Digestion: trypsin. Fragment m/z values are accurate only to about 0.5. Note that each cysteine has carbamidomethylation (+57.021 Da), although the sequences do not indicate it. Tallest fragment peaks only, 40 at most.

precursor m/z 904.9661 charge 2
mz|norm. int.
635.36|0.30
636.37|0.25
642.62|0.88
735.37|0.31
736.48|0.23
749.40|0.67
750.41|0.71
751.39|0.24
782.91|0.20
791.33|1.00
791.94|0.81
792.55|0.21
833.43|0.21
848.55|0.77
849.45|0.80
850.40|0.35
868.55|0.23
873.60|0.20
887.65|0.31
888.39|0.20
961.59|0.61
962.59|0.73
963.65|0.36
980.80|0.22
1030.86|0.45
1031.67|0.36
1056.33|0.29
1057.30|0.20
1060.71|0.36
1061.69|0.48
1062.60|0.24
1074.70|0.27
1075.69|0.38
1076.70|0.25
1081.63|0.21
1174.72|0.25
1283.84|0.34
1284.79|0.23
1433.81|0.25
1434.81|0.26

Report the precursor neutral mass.
The neutral mass is 1807.918 Da, from (m/z − 1.00728) × 2.

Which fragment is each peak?
- 635.36: y5+
- 636.37: b5+
- 735.37: b6+
- 749.40: y6+
- 791.33: y13++
- 848.55: y7+ or b7+
- 961.59: y8+
- 1060.71: b9+
- 1074.70: y9+
- 1174.72: b10+

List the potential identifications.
{"IDPYM(+15.99)VILVNGQQFR": 0.99}

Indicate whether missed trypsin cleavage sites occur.
No, none.